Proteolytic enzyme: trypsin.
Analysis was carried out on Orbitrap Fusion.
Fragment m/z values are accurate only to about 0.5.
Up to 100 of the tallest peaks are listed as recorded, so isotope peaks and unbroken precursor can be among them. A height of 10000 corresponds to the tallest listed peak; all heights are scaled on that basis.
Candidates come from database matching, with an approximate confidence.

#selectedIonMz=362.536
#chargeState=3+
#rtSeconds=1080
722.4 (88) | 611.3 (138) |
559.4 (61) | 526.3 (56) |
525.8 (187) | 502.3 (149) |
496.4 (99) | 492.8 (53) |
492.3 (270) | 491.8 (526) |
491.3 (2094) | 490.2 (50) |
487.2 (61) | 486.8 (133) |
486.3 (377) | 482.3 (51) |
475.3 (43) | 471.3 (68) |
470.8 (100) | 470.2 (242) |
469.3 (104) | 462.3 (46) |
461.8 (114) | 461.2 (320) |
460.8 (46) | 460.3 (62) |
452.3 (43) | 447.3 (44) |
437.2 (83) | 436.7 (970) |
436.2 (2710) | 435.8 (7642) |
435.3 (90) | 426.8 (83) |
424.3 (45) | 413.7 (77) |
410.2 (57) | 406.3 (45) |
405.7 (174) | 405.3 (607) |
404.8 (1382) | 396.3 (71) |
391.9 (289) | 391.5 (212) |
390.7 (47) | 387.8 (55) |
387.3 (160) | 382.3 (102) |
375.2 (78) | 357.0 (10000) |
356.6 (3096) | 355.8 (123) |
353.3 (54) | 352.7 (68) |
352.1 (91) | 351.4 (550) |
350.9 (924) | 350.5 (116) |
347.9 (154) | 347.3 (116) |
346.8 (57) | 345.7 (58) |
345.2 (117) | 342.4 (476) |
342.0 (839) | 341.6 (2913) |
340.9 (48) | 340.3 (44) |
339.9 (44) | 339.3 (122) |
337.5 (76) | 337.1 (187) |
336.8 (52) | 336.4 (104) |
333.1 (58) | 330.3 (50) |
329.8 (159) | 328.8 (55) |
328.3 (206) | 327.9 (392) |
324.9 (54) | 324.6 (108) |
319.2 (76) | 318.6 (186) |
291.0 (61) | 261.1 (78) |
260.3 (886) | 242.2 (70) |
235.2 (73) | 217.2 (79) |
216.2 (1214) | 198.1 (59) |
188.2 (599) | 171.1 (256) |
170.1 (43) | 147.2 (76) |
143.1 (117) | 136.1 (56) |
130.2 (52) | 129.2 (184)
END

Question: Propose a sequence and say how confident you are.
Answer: NTPDRLELK
Estimated confidence: 0.99

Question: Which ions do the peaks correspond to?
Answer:
- a2, 188.2
- b2, 216.2
- y2, 260.3
- precursor-H2O 3+, 356.6
- b7-H2O 2+, 404.8
- y7 2+, 435.8
- b8-H2O 2+, 461.2
- b8 2+, 470.2
- y8 2+, 486.3

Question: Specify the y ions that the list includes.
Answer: y2, y7 and y8.

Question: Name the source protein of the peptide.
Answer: Large ribosomal subunit protein bL33 (rpmG, Q8G435, Bifidobacterium longum), residues 33 to 41.

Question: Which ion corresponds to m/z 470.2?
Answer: The peak at m/z 470.2 is assigned to b8 2+, which represents the first 8 residues (NTPDRLEL), charge 2+.

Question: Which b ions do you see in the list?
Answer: b2 and b8.